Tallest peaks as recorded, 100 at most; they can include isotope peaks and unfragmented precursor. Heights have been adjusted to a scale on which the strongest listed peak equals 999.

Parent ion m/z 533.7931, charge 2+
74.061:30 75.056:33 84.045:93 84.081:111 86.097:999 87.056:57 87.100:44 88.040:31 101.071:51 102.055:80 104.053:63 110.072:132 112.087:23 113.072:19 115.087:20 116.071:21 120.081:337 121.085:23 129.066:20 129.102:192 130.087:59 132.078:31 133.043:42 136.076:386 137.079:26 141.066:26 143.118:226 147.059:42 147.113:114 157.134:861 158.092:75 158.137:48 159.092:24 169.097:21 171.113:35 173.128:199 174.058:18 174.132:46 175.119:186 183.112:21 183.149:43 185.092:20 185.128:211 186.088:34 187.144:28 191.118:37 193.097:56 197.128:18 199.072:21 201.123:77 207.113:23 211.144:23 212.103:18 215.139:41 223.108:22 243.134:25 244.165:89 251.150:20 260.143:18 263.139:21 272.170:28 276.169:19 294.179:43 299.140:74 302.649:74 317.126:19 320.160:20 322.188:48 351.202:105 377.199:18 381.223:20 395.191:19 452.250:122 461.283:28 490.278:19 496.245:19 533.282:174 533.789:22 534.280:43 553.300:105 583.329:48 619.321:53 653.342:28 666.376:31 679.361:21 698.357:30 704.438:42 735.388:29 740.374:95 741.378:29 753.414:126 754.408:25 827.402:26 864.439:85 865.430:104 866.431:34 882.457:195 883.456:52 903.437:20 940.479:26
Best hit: AIESLTTGFK (prob. 0.99)
Modifications: none
Chemical formula: C48H79N11O16
Precursor mass error: +1.0 ppm
Share of listed intensity explained: 60%
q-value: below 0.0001
From protein: 26S proteasome non-ATPase regulatory subunit 4 (EmuJ_000725300, A0A068YBW6)
Taxon: Echinococcus multilocularis
Precursor neutral mass: 1065.572 Da
Annotated peaks: imm(T) (74.061) | imm(E-H2O) (84.045) | imm(K-NH3) (84.081) | imm(L/I) (86.097) | imm(L/I) 13C (87.100) | imm(E) (102.055) | imm(F) (120.081) | imm(F) 13C (121.085) | y1-H2O (129.102) | y1-NH3 (130.087) | y1 (147.113) | a2 (157.134) | a2 13C (158.137) | internal-SL-CO (173.128) | internal-SL-CO 13C (174.132) | internal-SL-H2O (183.112) | b2 (185.128) | internal-LT-CO (187.144) | internal-LT-H2O (197.128) | internal-SL (201.123) | internal-LT (215.139) | internal-IE (243.134) | y2-H2O (276.169) | y2 (294.179) | y3 (351.202) | y4 (452.250) | precursor++ (533.789) | y5 (553.300) | y6 (666.376) | y7 (753.414) | y8-H2O (864.439) | y8-NH3 (865.430) | y8-NH3 13C (866.431) | y8 (882.457) | y8 13C (883.456)

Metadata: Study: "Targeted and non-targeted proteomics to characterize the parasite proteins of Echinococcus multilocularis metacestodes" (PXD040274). Origin (species): Echinococcus multilocularis. Conditions of this sample: material: metacestode vesicle tissue; method: nanoLC C18, Q Exactive, data-dependent label-free. Enzymatic digestion was performed using trypsin. The data were collected using HCD fragmentation.